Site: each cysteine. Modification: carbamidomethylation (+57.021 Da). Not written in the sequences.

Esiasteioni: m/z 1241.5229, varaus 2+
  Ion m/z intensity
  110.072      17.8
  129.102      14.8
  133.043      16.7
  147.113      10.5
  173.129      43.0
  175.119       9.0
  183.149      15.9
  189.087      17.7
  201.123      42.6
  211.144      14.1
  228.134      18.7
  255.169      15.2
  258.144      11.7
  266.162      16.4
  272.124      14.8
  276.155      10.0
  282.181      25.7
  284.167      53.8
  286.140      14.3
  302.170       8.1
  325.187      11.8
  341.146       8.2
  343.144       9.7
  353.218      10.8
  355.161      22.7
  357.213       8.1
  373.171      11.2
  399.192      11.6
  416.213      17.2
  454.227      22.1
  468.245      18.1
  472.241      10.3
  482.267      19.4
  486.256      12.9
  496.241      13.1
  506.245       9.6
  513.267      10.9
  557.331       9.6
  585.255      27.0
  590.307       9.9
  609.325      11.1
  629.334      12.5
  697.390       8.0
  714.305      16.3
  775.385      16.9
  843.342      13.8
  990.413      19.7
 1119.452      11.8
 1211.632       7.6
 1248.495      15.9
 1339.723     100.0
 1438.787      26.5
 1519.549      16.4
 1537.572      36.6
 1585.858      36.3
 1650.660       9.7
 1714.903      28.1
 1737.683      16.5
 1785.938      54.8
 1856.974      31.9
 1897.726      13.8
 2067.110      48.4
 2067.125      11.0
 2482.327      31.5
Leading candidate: SLIDGVCSICEEEFEEGEDHK
Match confidence: high, 99%
Modified residues: only the fixed ones
Observed mass: 2481.031 Da
Termini: one end was not made by the enzyme
Residues whose order the peaks leave open: S1-L2, I3-G5, C10-E11, G17-E18
Peak assignments: immonium H (110.072) | y1-H2O (129.102) | immonium C(cam) (133.043) | y1 (147.113) | a2 (173.129) | b2 (201.123) | y2-H2O (266.162) | int(DGV) (272.124) | y2 (284.167) | int(IDG) (286.140) | y3 (399.192) | b5-H2O (468.245) | b5 (486.256) | y5 (585.255) | y6 (714.305) | y7 (843.342) | y8 (990.413) | y9 (1119.452) | y10 (1248.495) | y12-H2O (1519.549) | y12 (1537.572) | y13 (1650.660) | y14 (1737.683) | y15 (1897.726)

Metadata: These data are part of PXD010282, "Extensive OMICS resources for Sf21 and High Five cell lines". The study's record names Spodoptera frugiperda and Trichoplusia ni. Conditions of this sample: strain: Sf21; material: cells; extract: tryptic peptides, high pH reversed-phase prefractionated; method: MaxQuant Andromeda peak list, HCD FTMS. The proteins underwent trypsin digestion. Fragment peaks have been charge-reduced to 1+ wherever their charge could be determined.